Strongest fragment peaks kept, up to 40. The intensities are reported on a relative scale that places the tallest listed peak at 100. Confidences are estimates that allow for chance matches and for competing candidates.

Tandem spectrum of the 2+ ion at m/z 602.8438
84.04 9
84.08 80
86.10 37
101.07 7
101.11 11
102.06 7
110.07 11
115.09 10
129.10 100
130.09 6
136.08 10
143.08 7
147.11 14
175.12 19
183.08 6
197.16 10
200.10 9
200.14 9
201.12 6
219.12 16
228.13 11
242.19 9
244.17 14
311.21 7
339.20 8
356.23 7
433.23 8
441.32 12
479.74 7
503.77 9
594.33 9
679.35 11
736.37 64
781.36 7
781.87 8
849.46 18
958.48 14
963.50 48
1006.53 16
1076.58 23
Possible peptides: {"KLNIGGGGLGYR": "99%"}
Chemical formula: C53H89N17O15 | Precursor mass error: +0.5 ppm | Intensity explained: 53% | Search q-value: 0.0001 | Residues the ladder does not order: G6-Y11
Identified fragments: y1 +R 175.12; y7 679.35; y8 +G 736.37; y9 +I 849.46; y10 +N 963.50; y11 +L 1076.58; b2 +KL 242.19; b3 +N 356.23; b3-NH3 339.20; a1 101.11; p-NH3^2+ 594.33; int. IGG 228.13; immonium K-NH3 84.08; immonium L/I 86.10; immonium Y 136.08

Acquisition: Organisms in this study: Homo sapiens and Mus musculus. Cleavage enzyme: trypsin. Which instrument? Q Exactive.